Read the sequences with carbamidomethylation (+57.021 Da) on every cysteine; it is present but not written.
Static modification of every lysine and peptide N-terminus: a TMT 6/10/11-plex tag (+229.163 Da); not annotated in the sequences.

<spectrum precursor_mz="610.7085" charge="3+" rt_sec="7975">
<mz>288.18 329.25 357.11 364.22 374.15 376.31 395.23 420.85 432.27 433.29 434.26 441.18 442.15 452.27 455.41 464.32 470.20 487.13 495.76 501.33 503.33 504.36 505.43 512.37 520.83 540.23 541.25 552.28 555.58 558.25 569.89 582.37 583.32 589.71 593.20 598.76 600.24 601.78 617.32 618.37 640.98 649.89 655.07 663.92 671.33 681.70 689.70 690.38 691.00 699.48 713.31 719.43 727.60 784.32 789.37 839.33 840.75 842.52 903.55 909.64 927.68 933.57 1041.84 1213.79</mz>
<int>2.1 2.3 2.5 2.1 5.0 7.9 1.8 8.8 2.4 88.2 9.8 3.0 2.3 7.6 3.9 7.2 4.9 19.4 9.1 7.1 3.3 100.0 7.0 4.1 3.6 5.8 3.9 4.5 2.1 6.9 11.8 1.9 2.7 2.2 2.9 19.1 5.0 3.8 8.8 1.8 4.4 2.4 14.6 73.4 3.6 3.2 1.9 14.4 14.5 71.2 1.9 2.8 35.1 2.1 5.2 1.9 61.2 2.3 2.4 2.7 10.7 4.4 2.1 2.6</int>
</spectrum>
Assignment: VTALLLSNN(deam)GLAGK
Assignment confidence: 0.95
Lower-ranked matches: none
Elemental formula: C76[13C]8H146N18[15N]2O24 | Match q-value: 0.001 | Source protein: Leucine Rich Repeat protein (PAPYR_10877, A0ABQ8U987) | Residues: 66-79 | Protein's organism: Paratrimastix pyriformis | Neutral mass: 1829.104 Da
Labelled peaks:
m/z 376.31: y1
m/z 433.29: y2
m/z 504.36: y3
m/z 617.32: y4
m/z 903.55: y7
m/z 452.27: y7(2+)
m/z 495.76: y8(2+)
m/z 552.28: y9(2+)
m/z 329.25: b1
m/z 501.33: b3
m/z 727.60: b5
m/z 840.75: b6
m/z 420.85: b6(2+)
m/z 927.68: b7
m/z 464.32: b7(2+)
m/z 1213.79: b10
m/z 663.92: b11(2+)
m/z 699.48: b12(2+)
m/z 909.64: b7-18
m/z 512.37: b8-18(2+)
m/z 569.89: b9-18(2+)
m/z 655.07: b11-18(2+)
m/z 690.38: b12-18(2+)
m/z 487.13: y8-18(2+) or y8-17(2+)
m/z 598.76: b10-18(2+) or b10-17(2+)
m/z 434.26: y2 13C
m/z 505.43: y3 13C
m/z 618.37: y4 13C

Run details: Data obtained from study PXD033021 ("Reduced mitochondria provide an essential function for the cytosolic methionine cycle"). Origin (species): Paratrimastix pyriformis. Recorded for this sample: material: cells; tmt channels: differential centrifugation subcellular fractions (LOPIT). The sample was digested using trypsin. Peptides were fragmented with CID and the spectra were recorded on Orbitrap Fusion. Expect fragment mass errors of up to 0.5 m/z.